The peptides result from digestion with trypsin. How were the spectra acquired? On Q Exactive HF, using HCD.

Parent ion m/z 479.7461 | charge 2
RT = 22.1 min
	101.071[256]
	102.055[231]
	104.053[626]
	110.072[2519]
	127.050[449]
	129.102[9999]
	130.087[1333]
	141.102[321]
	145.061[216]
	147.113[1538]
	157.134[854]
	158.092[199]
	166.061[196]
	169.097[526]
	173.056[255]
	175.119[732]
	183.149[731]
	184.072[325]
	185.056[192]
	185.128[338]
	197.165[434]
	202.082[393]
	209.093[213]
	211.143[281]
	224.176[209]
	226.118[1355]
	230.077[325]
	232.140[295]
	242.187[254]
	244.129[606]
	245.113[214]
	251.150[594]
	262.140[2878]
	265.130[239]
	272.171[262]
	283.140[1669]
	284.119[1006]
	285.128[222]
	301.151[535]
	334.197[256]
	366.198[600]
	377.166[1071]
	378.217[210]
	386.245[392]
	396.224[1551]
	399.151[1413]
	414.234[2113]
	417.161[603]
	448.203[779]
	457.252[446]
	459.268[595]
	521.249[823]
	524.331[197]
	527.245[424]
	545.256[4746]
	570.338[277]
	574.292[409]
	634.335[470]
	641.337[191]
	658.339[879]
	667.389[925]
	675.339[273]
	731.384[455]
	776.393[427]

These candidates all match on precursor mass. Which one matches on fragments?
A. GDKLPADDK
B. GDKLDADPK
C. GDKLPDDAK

Option A. The counts of b and y ions that match are 9 for A, 7 for B and 7 for C.

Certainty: confident, 99%
Peak identities: y(1)-H2O (129.10); y(1)-NH3 (130.09); int. PA-CO (141.10); a(2) (145.06); y(1) (147.11); int. PA (169.10); b(2) (173.06); int. LP-CO (183.15); int. LP (211.14); int. KL (242.19); y(2)-H2O (244.13); y(2)-NH3 (245.11); y(2) (262.14); b(3)-H2O (283.14); b(3) (301.15); y(3) (377.17); b(4)-H2O (396.22); int. PADD (399.15); b(4) (414.23); y(4) (448.20); y(5)-H2O (527.25); y(5) (545.26); y(6) (658.34)